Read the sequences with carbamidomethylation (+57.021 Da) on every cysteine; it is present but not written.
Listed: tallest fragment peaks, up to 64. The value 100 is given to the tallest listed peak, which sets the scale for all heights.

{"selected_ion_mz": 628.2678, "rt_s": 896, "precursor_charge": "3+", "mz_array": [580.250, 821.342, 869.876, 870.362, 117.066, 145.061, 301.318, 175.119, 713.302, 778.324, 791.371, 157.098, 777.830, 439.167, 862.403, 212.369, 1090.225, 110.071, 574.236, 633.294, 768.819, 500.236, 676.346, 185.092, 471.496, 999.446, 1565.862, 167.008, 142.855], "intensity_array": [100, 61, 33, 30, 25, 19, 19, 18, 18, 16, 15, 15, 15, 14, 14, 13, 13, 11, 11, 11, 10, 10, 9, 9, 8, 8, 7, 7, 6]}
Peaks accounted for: 175.119 is y_1 +R, 676.346 is y_5, 791.371 is y_6 +D, 862.403 is y_7 +A, 500.236 is y_8++ +H, 633.294 is y_10++ +HE, 713.302 is y_11++ +C, 777.830 is y_12++ +E, 821.342 is y_13++ +S, 869.876 is y_14++ +P, 580.250 is y_14+++, 145.061 is b_2 +GS, 768.819 is y_12-H2O++, 117.066 is a_2, 157.098 is internal SP-CO, 185.092 is internal SP, 110.071 is imm H
Peptide candidates:
#1 GSPSECHEHADCVLER	99%
Elemental formula: C74H115N25O29S2 | Precursor mass error: +4.3 ppm | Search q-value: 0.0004 | Protein: Cartilage oligomeric matrix protein (COMP, P49747) | Protein positions: 232-247 | Species: Homo sapiens | Termini: one end was not made by the enzyme | Stretches of unproven order: G1-S2, H7-E8, C12-E15

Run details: The sample was prepared from Homo sapiens. Sample conditions: material: articular cartilage; clinical group: normal (Collins grade 0-1); treatment: no treatment; time: 21 days culture; medium: low-glucose phenol red-free DMEM. Enzyme used for proteolysis: trypsin. MS instrument: Q Exactive HF-X | fragmentation: HCD.